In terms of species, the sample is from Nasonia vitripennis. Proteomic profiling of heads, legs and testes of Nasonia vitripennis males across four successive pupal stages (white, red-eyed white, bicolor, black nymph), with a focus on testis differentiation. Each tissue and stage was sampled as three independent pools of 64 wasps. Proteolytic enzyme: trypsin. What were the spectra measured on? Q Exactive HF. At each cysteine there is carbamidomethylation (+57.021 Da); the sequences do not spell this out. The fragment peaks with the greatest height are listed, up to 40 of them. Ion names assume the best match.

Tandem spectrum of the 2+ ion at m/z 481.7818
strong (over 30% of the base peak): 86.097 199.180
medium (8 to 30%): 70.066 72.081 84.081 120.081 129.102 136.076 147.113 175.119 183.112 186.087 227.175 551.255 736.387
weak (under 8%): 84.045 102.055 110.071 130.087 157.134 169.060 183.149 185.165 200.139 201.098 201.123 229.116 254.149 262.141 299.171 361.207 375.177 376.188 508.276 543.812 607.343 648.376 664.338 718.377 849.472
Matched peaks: 147.113 is y1, 262.141 is y2, 361.207 is y3, 508.276 is y4, 607.343 is y5, 736.387 is y6, 849.472 is y7, 227.175 is b2, 129.102 is y1-H2O, 130.087 is y1-NH3, 718.377 is y6-H2O, 199.180 is a2, 201.123 is EV-CO internal, 229.116 is EV internal, 376.188 is EVF internal, 72.081 is imm V, 84.045 is imm E-H2O, 84.081 is imm K-NH3, 86.097 is imm L/I, 102.055 is imm E, 120.081 is imm F
Proposed peptide: ILEVFVDK
Est. probability: 99%
Alternative assignments: none found
Modified residues: none; Formula: C46H75N9O13; Precursor mass error: +0.6 ppm; Intensity explained: 69%; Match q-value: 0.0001